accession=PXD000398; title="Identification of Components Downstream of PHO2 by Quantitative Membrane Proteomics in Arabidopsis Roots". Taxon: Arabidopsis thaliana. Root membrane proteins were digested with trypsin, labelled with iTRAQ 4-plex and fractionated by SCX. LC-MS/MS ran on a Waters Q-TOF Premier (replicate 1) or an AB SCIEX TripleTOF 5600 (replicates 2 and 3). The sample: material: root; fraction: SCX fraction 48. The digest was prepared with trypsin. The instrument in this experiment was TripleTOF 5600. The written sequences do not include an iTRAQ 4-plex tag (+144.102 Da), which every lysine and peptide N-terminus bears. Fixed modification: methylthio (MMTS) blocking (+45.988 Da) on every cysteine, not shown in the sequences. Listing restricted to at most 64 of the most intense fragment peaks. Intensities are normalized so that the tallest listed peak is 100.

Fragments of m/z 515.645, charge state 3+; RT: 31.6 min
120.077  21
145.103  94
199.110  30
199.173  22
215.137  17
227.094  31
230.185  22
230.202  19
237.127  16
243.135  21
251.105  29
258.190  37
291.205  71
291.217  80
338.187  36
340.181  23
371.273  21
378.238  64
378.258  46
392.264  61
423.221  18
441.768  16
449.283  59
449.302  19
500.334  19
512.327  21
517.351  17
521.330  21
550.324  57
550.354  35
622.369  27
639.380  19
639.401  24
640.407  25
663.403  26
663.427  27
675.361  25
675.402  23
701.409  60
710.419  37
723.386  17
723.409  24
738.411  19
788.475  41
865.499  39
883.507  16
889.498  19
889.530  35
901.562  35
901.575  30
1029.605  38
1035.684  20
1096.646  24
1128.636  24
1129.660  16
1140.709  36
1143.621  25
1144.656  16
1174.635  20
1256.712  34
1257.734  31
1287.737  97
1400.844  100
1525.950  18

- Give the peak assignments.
  - y1 +K, 291.217
- y3 +AS, 449.283
- y4 +T, 550.324
- y5 +L, 663.427
- y7 +PE, 889.498
- y9 +ER, 1174.635
- y10 +L, 1287.737
- b1 +L, 258.190
- b2 +L, 371.273
- b6^2, 441.768
- b8 +LT, 1096.646
- b4-17, 639.401
- b6-17, 865.499
- a1, 230.202

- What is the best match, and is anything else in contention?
  LLERPELTASK (confident)

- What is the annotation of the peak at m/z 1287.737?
  The peak at m/z 1287.737 belongs to y10, i.e. the last 10 residues (LERPELTASK), charge 1+.

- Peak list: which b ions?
  b1, b2, b6 and b8.

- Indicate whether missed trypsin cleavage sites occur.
  It has none.